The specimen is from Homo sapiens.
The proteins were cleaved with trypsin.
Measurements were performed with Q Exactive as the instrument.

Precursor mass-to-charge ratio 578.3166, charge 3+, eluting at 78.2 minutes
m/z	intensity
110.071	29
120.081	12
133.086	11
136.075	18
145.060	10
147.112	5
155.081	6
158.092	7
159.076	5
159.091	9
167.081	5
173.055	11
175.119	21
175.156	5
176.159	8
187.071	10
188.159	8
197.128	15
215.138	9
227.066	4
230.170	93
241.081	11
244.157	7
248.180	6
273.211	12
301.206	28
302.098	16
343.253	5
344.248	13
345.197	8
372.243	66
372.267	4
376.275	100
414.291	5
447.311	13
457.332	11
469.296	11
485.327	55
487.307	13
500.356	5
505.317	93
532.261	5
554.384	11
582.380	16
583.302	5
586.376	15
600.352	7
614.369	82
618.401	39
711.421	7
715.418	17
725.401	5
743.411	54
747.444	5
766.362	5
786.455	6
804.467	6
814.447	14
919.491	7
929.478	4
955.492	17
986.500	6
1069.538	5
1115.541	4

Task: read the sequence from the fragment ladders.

Precursor neutral mass is 1731.928 Da (m/z 578.3166, charge state 3+).

Start at 19.018 (water plus a proton) and follow the y series from the C-terminus:
y1 376.275: +357.257 = K(+229.16)
y2 505.317: +129.042 = E
y3 618.401: +113.084 = L/I
y4 747.444: +129.043 = E
y5 804.467: +57.023 = G
y6 919.491: +115.024 = possibly D
From the final y ion to the whole peptide (MH+): 813.44 = a stretch that the mass alone does not identify

b series from the N-terminal end, starting value H+ (1.007):
b1 301.206: +300.199 = A with the terminal +229.16
b2 372.243: +71.037 = A
b3 485.327: +113.084 = L/I
b4 614.369: +129.042 = E
b5 743.411: +129.042 = E
b6 814.447: +71.036 = A
b7 929.478: +115.031 = possibly D
b8 986.500: +57.022 = G
b9 1115.541: +129.041 = E
Final b -> MH+ less water: 599.38 = a stretch that the mass alone does not identify

These steps get as far as [+229.1629]-AALEEA<gap 115.031>GELEK[+229.1629], leaving the gaps open. L is written for L/I.

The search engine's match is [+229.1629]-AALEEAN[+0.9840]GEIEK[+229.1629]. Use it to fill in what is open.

115.031 Da is N[+0.9840], whose residues add up to 115.027.
The peptide's calculated mass is 1731.930 Da.

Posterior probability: 99%
Annotated peaks:
145.060,int. N[+0.9840]G-CO
159.076,int. AN[+0.9840]-CO
173.055,int. N[+0.9840]G
187.071,int. AN[+0.9840]
230.170,tag ion
244.157,y2-H2O^2
273.211,a1
301.206,b1
302.098,int. N[+0.9840]GE
344.248,a2
372.243,b2
376.275,y1
457.332,a3
485.327,b3
487.307,y2-H2O
505.317,y2
586.376,a4
614.369,b4
618.401,y3
715.418,a5
725.401,b5-H2O
743.411,b5
747.444,y4
786.455,y5-H2O
804.467,y5
814.447,b6
919.491,y6
929.478,b7
986.500,b8
1115.541,b9